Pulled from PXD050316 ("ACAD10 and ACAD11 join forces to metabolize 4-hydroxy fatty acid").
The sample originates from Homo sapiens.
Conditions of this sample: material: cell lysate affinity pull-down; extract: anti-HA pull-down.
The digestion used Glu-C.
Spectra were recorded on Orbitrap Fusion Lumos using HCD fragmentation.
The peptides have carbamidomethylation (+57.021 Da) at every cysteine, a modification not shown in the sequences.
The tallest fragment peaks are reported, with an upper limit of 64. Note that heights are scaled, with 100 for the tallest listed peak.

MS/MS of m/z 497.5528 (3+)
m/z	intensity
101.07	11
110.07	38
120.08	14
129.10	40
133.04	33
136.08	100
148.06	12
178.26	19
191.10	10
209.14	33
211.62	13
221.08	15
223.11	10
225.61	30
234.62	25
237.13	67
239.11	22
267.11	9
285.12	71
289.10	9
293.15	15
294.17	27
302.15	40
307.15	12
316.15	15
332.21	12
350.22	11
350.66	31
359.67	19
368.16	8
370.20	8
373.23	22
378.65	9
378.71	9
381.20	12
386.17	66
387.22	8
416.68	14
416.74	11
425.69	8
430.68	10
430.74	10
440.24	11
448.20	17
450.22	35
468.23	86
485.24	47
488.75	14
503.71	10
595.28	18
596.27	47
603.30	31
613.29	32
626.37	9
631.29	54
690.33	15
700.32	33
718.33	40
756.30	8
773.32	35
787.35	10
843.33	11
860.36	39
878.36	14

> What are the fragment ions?
m/z 136.08: immonium Y
m/z 468.23: b4
m/z 285.12: y2
m/z 386.17: y3
m/z 631.29: b5
m/z 485.24: y4
m/z 596.27: y5-NH3
m/z 718.33: b6
m/z 860.36: y7
m/z 110.07: immonium H
m/z 773.32: y6
m/z 450.22: b4-H2O
m/z 133.04: immonium C(cam)
m/z 700.32: b6-H2O
m/z 613.29: y5
m/z 350.66: b6-H2O 2+
m/z 603.30: a5
m/z 225.61: b4-H2O 2+
m/z 294.17: b2
m/z 234.62: b4 2+
m/z 239.11: int. TH
m/z 359.67: b6 2+
m/z 595.28: y5-H2O
m/z 690.33: a6
m/z 316.15: b5 2+
m/z 878.36: b7
m/z 381.20: b3
m/z 148.06: y1
m/z 440.24: a4
m/z 101.07: immonium Q
m/z 843.33: y7-NH3
m/z 503.71: b8 2+
m/z 191.10: b3 2+
m/z 430.68: y7 2+
m/z 289.10: int. CQ
m/z 378.65: y6-NH3 2+
m/z 267.11: y2-H2O
m/z 756.30: y6-NH3
m/z 368.16: y3-H2O

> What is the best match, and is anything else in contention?
RHSSYSCQVTHE
Conf.: very strong

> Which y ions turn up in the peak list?
y1, y2, y3, y4, y5, y6 and y7.

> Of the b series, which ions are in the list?
b2, b3, b4, b5, b6, b7 and b8.